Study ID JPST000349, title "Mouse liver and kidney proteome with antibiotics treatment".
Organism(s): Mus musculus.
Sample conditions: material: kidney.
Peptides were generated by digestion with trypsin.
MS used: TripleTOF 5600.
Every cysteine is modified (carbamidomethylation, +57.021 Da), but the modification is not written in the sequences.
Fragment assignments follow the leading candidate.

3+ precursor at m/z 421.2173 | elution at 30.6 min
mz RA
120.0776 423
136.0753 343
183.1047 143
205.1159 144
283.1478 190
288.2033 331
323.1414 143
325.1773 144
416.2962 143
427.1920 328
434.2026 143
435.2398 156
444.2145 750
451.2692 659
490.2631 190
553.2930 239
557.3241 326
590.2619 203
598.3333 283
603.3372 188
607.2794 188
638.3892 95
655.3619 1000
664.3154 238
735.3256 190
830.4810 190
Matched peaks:
- 655.36: y5
- 444.21: b5
- 451.27: y3
- 136.08: imm(Y)
- 288.20: y2
- 427.19: b5-NH3
- 598.33: y4
- 664.32: b7
- 590.26: b6-NH3
- 607.28: b6
Best candidate: KGSNGYGFYLR - 99%
Chemical formula: C58H84N16O16
Theoretical neutral mass: 1260.6251 Da
Matched intensity: 59%
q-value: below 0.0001
Protein: Na(+)/H(+) exchange regulatory cofactor NHE-RF3 (Pdzk1, Q9JIL4)
Protein positions: 248-258